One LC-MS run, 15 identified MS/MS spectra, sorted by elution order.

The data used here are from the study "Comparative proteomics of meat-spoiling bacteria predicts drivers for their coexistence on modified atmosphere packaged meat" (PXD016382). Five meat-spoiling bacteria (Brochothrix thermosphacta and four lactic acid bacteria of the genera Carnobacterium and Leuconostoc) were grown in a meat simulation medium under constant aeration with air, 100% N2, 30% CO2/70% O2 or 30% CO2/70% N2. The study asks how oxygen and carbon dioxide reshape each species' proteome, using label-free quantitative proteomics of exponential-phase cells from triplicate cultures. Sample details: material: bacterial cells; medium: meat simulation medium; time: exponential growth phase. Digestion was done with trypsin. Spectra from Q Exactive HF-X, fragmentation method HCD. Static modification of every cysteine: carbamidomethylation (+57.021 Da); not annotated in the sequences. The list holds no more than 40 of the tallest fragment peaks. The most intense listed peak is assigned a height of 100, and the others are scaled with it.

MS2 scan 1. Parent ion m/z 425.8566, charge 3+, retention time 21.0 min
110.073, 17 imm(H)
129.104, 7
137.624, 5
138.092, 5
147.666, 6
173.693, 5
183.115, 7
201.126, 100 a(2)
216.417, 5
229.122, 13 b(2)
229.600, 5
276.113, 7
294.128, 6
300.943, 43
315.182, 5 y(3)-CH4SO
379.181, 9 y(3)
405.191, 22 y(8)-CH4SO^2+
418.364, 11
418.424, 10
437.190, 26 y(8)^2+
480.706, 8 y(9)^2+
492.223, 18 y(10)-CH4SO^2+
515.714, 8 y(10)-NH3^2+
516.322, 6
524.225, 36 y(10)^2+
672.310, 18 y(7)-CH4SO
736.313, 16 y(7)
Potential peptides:
#1 DLSSHGGNEGM(ox)R: probable
Share of listed intensity explained: 70%; Bond coverage: 5 of 11; Protein match: DUF975 family protein (RAK27_03410, A0AAW9JYB8); Protein positions: 170-181; Species: Carnobacterium maltaromaticum; Observed mass: 1274.548 Da

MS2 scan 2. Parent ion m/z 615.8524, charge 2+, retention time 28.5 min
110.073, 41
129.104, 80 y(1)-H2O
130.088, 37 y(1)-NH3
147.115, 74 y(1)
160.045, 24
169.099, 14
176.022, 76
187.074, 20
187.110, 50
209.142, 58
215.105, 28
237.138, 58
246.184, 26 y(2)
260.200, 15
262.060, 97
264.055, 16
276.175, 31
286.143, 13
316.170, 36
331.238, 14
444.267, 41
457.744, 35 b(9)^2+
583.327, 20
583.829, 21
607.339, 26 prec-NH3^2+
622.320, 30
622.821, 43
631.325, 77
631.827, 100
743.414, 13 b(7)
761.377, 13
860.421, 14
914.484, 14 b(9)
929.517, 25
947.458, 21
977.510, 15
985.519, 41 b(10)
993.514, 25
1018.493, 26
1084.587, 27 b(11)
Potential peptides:
#1 RLEASSVNGAVK: probable
Share of listed intensity explained: 26%; Bond coverage: 4 of 11; Protein match: Daptomycin-sensing surface protein LiaX (liaX, A0AAW9JQL8); Protein positions: 448-459; Species: Carnobacterium maltaromaticum; Observed mass: 1229.690 Da

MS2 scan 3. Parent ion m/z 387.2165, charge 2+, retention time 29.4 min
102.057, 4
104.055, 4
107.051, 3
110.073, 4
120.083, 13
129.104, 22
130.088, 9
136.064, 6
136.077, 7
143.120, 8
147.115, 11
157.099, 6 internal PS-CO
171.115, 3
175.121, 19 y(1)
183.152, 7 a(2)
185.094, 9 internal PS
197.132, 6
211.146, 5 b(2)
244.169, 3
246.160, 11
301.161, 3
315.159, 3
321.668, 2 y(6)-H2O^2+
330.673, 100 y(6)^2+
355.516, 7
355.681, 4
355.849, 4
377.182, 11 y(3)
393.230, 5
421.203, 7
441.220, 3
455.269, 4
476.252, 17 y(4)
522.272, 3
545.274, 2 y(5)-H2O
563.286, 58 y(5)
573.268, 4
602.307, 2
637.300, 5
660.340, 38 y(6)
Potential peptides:
#1 IPSVSDR: confident
Share of listed intensity explained: 62%; Bond coverage: 5 of 6; Observed mass: 772.418 Da

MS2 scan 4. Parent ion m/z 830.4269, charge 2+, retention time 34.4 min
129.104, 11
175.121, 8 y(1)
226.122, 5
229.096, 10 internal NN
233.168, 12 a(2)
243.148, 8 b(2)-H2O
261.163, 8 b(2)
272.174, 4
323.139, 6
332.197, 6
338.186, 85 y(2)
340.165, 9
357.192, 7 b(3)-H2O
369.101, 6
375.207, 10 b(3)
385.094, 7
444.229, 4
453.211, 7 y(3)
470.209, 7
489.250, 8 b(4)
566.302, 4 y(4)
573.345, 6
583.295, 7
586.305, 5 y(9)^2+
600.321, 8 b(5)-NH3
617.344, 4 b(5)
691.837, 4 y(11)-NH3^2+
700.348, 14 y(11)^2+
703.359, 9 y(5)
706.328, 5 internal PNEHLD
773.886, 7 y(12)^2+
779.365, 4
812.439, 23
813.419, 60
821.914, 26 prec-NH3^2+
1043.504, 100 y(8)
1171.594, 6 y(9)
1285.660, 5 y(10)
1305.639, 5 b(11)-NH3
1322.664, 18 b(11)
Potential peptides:
#1 LFNNKPNEHLDYR: confident
Share of listed intensity explained: 70%; Bond coverage: 10 of 12; Protein match: Glutathione reductase (gorA, A0AAW9JQB9); Protein positions: 325-337; Species: Carnobacterium maltaromaticum; Observed mass: 1658.839 Da

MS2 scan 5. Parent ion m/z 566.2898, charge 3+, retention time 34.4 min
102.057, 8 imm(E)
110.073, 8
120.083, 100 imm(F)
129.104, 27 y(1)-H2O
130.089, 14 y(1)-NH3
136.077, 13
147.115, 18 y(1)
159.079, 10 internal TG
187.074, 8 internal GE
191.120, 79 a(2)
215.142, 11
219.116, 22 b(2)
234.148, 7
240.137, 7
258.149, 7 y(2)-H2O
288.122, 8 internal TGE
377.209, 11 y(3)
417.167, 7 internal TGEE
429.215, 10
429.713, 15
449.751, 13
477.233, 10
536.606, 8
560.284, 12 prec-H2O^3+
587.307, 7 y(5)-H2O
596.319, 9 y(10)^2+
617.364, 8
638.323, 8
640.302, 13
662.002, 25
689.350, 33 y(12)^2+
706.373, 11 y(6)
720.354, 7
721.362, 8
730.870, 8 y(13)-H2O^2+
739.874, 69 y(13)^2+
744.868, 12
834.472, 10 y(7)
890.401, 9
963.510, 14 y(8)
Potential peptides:
#1 AFTGEEVEKTEVTEK: confident
Share of listed intensity explained: 72%; Bond coverage: 8 of 14; Protein match: Signal recognition particle receptor FtsY (ftsY, A0AAW9JYK7); Protein positions: 10-24; Species: Carnobacterium maltaromaticum; Observed mass: 1695.848 Da

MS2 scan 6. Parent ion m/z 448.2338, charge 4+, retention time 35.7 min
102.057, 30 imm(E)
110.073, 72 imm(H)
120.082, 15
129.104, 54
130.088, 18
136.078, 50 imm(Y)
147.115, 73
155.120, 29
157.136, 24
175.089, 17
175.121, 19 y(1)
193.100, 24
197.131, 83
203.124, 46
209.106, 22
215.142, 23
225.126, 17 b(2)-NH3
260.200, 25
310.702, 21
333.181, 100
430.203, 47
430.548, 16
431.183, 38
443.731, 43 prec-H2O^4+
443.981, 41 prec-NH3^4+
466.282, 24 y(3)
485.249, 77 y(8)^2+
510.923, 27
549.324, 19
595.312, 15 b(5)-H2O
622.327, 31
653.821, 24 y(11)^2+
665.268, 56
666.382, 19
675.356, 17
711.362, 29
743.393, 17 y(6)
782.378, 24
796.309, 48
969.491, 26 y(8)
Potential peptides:
#1 QLELEAHPEGGYYKR: probable
Share of listed intensity explained: 32%; Bond coverage: 5 of 14; Protein match: Cupin domain-containing protein (RAK27_03940, A0AAW9JYM2); Protein positions: 12-26; Species: Carnobacterium maltaromaticum; Observed mass: 1788.906 Da

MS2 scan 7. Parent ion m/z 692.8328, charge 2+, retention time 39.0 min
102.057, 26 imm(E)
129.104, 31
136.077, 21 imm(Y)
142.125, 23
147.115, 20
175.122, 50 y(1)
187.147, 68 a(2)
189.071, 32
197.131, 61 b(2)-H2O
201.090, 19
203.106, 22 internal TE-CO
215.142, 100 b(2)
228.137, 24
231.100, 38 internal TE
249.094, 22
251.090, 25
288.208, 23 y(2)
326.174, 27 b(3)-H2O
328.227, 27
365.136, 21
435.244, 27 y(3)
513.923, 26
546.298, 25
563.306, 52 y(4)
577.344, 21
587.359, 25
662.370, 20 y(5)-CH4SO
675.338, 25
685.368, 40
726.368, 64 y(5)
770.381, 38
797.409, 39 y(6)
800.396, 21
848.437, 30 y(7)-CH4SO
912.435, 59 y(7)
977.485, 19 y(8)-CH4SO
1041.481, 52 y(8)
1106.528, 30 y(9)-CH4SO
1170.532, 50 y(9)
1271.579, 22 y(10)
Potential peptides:
#1 ITEEDAYQM(ox)IR: confident
Share of listed intensity explained: 66%; Bond coverage: 10 of 10; Protein match: ANTAR domain-containing response regulator (RAK27_04040, A0AAW9K3L4); Protein positions: 158-168; Species: Carnobacterium maltaromaticum; Observed mass: 1383.651 Da

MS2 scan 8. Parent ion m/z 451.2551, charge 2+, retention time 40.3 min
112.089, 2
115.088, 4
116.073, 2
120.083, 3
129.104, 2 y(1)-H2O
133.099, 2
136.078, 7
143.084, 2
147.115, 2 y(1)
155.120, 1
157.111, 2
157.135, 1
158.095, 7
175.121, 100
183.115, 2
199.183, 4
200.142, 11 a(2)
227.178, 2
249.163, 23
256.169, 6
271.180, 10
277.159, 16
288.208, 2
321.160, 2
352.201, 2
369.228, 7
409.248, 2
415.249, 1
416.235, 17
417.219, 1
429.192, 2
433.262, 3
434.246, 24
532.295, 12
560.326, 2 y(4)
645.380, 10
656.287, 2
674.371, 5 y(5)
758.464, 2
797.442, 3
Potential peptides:
#1 NINWQVK: probable
Share of listed intensity explained: 7%; Bond coverage: 3 of 6; Protein match: ABC transporter ATP-binding protein (RAK27_10870, A0AAW9K096); Protein positions: 19-25; Species: Carnobacterium maltaromaticum; Observed mass: 900.496 Da

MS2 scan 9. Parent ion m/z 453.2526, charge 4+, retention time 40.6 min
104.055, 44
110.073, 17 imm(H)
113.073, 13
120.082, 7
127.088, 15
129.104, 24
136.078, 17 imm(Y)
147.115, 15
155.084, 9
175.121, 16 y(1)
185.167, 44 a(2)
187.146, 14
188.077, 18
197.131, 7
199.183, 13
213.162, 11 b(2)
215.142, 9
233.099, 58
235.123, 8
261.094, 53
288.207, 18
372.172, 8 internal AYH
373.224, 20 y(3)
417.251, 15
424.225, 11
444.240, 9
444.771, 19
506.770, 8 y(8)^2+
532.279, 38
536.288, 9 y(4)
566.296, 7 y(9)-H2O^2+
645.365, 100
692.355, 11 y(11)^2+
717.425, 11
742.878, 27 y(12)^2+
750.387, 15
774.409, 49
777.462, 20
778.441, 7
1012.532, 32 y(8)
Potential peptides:
#1 VILTAYHPHEIYPTR: confident
Share of listed intensity explained: 27%; Bond coverage: 7 of 14; Protein match: CDP-glycerol glycerophosphotransferase family protein (RAK27_01415, A0AAW9JLN7); Protein positions: 416-430; Species: Carnobacterium maltaromaticum; Observed mass: 1808.981 Da
Likely co-fragmented peptide: MEIDEIR (2+), giving b(2) 261.094, y(2) 288.207, y(3) 417.251, y(4) 532.279, y(5) 645.365, y(6) 774.409

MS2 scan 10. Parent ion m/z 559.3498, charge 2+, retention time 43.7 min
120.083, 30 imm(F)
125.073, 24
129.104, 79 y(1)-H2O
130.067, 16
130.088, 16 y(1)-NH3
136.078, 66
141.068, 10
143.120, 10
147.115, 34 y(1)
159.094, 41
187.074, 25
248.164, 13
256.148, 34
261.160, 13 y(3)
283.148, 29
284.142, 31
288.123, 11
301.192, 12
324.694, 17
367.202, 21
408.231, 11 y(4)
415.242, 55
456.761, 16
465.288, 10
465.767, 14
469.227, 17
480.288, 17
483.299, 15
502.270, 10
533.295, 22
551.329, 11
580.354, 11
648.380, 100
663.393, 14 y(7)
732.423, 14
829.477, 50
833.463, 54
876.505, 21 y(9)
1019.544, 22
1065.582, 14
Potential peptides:
#1 KINVGVVFGGK: probable
Share of listed intensity explained: 21%; Bond coverage: 5 of 10; Protein match: D-alanine--D-alanine ligase (ddl, A0AAW9K9A8); Protein positions: 4-14; Species: Carnobacterium maltaromaticum; Observed mass: 1116.685 Da

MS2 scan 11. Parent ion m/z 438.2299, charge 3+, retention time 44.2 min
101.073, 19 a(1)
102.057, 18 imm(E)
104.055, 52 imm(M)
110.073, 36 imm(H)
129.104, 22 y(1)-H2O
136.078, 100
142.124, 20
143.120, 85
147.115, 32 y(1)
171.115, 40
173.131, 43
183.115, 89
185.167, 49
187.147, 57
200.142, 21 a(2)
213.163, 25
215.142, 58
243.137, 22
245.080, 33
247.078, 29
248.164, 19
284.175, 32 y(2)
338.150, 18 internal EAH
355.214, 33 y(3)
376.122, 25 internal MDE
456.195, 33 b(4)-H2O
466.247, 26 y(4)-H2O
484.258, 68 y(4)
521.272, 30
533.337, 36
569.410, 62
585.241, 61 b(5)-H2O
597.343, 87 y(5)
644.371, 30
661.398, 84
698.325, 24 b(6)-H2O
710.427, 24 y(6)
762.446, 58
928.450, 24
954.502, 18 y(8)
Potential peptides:
#1 QVMDELLEAHK: confident
Share of listed intensity explained: 40%; Bond coverage: 7 of 10; Protein match: 6-phospho-beta-glucosidase (RAK27_07060, A0AAW9JP56); Protein positions: 422-432; Species: Carnobacterium maltaromaticum; Observed mass: 1311.668 Da

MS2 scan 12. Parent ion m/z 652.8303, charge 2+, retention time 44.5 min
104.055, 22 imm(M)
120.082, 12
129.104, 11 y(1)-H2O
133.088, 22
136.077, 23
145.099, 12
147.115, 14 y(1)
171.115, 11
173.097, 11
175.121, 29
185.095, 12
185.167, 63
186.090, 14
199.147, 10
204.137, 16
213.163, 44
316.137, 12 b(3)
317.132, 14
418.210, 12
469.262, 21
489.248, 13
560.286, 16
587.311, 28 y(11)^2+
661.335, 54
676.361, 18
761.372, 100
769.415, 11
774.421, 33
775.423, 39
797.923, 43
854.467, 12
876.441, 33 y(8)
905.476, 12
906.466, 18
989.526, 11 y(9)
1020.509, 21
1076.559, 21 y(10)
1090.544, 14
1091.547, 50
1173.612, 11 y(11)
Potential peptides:
#1 MPSIGTAEELEK: probable
Share of listed intensity explained: 17%; Bond coverage: 5 of 11; Protein match: Pitrilysin family protein (RAK27_06505, A0AAW9K1V1); Protein positions: 168-179; Species: Carnobacterium maltaromaticum; Observed mass: 1303.646 Da
Likely co-fragmented peptide: LVANMITAAGADR (2+), giving y(1) 175.121, b(2) 213.163, y(4) 418.210, y(5) 489.248, y(6) 560.286, y(7) 661.335, y(8) 774.421, y(11) 1090.544

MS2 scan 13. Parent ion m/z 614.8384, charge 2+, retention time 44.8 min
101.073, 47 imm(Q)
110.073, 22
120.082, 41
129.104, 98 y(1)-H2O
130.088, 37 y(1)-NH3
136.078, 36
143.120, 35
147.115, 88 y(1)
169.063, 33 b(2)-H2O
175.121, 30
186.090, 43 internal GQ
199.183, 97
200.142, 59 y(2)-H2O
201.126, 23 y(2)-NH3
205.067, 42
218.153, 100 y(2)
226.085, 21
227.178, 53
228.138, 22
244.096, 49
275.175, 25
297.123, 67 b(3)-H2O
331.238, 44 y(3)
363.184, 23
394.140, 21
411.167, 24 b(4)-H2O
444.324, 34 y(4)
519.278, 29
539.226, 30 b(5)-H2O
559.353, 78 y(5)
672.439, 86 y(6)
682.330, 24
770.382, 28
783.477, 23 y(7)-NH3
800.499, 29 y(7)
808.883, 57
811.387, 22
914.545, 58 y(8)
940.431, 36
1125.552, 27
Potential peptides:
#1 EGQNQLDLLAK: confident
Share of listed intensity explained: 57%; Bond coverage: 8 of 10; Protein match: AI-2E family transporter (RAK27_10045, A0AAW9K5R2); Protein positions: 114-124; Species: Carnobacterium maltaromaticum; Observed mass: 1227.662 Da
Likely co-fragmented peptide: ILTENFGKEEYGVGMR (3+), giving y(1) 175.121, b(2) 227.178, y(3) 363.184, y(5) 519.278, y(7) 811.387, y(8) 940.431, y(10) 1125.552

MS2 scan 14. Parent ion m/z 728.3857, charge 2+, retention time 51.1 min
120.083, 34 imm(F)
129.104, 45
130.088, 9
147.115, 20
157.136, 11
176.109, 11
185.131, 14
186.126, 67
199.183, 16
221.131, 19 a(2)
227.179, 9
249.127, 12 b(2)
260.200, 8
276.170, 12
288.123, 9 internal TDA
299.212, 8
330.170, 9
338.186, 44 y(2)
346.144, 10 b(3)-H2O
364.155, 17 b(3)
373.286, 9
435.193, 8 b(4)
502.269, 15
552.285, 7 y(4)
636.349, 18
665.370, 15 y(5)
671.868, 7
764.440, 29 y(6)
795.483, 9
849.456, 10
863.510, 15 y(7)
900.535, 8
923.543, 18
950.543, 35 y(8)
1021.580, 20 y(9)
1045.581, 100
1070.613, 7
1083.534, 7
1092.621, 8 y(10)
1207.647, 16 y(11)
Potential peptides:
#1 FTDAASVVIVDYR: confident
Share of listed intensity explained: 40%; Bond coverage: 9 of 12; Protein match: Large ribosomal subunit protein uL10 (rplJ, A0AAW9JVB0); Protein positions: 20-32; Species: Carnobacterium maltaromaticum; Observed mass: 1454.757 Da

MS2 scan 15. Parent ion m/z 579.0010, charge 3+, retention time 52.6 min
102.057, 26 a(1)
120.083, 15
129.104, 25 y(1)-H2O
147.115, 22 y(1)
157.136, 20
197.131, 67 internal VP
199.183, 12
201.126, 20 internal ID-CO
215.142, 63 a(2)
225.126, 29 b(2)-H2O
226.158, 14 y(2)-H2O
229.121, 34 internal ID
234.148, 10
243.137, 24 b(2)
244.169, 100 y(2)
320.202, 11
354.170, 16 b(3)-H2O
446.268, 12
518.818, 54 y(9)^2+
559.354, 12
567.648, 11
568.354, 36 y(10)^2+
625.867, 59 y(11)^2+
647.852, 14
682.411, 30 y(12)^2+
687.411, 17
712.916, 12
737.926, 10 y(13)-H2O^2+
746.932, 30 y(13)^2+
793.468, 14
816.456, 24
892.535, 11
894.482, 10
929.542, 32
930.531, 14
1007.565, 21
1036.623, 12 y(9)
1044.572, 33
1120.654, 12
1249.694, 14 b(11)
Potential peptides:
#1 ELEIDVPLRSPEIPK: confident
Share of listed intensity explained: 68%; Bond coverage: 8 of 14; Protein match: Cell division protein FtsL (ftsL, A0AAW9JUA3); Protein positions: 10-24; Species: Carnobacterium maltaromaticum; Observed mass: 1733.981 Da